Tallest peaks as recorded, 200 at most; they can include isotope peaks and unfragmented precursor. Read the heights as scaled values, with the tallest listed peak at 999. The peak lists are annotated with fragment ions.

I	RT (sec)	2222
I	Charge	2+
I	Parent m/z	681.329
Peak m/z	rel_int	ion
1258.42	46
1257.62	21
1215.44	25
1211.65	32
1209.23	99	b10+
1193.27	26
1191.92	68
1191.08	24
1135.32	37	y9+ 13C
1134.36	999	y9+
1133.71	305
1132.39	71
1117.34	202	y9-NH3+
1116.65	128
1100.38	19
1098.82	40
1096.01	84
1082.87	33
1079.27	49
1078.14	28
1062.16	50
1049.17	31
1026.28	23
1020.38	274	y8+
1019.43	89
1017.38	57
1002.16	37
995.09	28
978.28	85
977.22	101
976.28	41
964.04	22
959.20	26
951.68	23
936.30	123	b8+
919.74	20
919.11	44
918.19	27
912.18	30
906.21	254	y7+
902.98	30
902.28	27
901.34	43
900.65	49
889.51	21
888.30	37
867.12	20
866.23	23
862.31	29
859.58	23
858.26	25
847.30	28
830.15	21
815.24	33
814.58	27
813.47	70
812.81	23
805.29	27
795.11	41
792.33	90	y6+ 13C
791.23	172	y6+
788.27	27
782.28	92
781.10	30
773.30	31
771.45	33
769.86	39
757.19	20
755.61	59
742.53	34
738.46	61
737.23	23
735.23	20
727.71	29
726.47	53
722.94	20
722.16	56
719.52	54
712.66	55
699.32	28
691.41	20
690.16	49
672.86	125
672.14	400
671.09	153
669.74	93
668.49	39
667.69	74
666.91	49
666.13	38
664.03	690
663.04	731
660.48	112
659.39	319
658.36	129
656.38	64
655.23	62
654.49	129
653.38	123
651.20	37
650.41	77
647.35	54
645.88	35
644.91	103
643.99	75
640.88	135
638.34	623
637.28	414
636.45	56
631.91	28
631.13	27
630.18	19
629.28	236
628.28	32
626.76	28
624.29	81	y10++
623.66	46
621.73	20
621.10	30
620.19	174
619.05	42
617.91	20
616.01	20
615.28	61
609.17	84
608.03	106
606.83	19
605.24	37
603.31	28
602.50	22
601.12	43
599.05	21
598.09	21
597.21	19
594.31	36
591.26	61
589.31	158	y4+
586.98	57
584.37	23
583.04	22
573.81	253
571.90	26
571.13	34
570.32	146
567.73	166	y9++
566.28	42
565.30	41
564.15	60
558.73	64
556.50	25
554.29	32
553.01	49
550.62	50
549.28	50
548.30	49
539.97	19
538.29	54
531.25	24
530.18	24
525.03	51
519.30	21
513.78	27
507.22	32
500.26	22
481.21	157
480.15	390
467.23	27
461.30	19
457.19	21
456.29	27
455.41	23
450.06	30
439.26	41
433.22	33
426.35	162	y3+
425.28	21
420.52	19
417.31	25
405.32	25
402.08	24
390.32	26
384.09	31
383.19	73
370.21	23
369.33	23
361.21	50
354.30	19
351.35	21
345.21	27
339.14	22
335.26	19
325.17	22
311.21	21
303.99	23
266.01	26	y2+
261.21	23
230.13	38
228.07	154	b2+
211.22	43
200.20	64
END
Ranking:
1. NINNDTTYC(cam)IK(+6) (99%)
Modified residues: carbamidomethylation on C9 and a heavy SILAC label on K11; Molecular formula: C50[13C]6H90N16O21S; Calculated mass: 1360.6388 Da; Matched intensity: 20%; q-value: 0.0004; Protein match: Endoribonuclease LACTB2 (Lactb2, Q99KR3); Protein's organism: Mus musculus

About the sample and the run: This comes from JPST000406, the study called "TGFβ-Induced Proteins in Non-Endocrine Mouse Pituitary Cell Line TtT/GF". The sample material stems from Mus musculus. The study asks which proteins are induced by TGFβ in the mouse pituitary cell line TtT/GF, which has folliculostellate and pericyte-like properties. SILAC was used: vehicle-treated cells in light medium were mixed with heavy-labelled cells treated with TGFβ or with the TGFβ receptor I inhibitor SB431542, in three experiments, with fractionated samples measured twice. The sample: strain: TtT/GF; material: cultured cells; silac mix: vehicle (light) and TGFβ (heavy); fraction: fraction 7. Enzyme used for proteolysis: trypsin. The spectra were recorded on LTQ Orbitrap. Low-resolution MS/MS; allow 0.5 m/z on fragment masses.